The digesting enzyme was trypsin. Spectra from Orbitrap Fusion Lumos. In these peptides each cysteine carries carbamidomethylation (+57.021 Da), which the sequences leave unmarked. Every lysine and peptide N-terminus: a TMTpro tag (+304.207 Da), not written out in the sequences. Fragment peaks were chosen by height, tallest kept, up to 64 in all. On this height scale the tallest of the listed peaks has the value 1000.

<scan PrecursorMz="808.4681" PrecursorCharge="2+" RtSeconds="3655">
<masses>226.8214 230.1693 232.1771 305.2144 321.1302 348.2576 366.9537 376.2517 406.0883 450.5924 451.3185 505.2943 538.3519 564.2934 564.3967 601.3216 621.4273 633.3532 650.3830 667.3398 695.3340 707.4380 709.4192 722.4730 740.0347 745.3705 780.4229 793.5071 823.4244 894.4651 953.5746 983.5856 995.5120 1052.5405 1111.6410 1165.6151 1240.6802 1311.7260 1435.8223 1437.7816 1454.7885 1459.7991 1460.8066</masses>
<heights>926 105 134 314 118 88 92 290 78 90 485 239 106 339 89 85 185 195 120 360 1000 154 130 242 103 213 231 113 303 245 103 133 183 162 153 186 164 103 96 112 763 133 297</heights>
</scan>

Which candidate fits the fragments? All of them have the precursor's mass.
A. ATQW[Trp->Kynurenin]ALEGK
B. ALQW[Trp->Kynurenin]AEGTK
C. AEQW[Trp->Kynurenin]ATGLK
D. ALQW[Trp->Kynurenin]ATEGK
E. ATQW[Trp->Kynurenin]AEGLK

It's C: AEQW[Trp->Kynurenin]ATGLK. Matching b and y ions: 4 for A, 5 for B, 16 for C, 5 for D and 8 for E.

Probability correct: 0.90
Peak assignments: 451.3185 is y1, 564.3967 is y2, 621.4273 is y3, 722.4730 is y4, 793.5071 is y5, 983.5856 is y6, 1111.6410 is y7, 1240.6802 is y8, 376.2517 is b1, 505.2943 is b2, 633.3532 is b3, 823.4244 is b4, 894.4651 is b5, 995.5120 is b6, 1052.5405 is b7, 1165.6151 is b8, 348.2576 is a1, 305.2144 is whole tag